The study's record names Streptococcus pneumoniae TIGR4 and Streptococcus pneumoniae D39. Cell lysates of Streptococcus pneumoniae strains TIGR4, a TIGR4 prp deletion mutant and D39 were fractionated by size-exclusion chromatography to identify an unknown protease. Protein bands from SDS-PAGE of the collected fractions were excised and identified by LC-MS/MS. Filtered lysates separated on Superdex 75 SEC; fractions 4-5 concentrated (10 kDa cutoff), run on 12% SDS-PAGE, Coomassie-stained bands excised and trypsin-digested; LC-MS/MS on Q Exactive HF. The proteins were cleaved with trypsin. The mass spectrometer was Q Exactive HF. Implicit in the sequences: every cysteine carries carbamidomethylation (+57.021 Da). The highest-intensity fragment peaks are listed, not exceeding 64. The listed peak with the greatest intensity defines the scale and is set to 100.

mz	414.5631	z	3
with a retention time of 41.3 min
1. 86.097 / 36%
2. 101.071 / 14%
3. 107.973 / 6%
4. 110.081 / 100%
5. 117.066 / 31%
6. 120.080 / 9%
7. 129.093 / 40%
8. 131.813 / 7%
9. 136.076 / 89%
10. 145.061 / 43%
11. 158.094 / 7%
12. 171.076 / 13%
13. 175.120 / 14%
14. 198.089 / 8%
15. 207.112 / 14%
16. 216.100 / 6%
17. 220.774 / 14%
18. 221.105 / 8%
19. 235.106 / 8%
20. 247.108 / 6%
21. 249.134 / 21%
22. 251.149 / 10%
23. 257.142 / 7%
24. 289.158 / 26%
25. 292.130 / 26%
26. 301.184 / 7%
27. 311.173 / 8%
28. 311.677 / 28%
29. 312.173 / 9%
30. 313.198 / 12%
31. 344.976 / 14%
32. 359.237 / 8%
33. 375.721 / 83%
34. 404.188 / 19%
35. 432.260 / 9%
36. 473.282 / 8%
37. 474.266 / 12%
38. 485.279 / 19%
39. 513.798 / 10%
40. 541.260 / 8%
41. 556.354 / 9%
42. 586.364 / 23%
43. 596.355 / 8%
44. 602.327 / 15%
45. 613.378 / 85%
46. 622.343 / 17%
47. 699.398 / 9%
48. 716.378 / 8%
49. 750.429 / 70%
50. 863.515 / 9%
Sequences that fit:
- SGAYIHGVRPGK	0.99
Mods: none | Calculated monoisotopic mass: 1240.6677 Da | Error: -0.1 ppm | Bonds covered: 7 of 11 | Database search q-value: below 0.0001 | Observed mass: 1240.667 Da
Identified fragments: Imm-L/I 86.097, a2 117.066, Imm-Y 136.076, b2 145.061, b3-18 198.089, internal-AY-28 207.112, b3 216.100, internal-AY 235.106, internal-IH 251.149, internal-GAY 292.130, y3 301.184, internal-GVR 313.198, y7^2 375.721, y8^2 432.260, y9^2 513.798, y5 556.354, y6-17 596.355, y6 613.378, y7 750.429, y8 863.515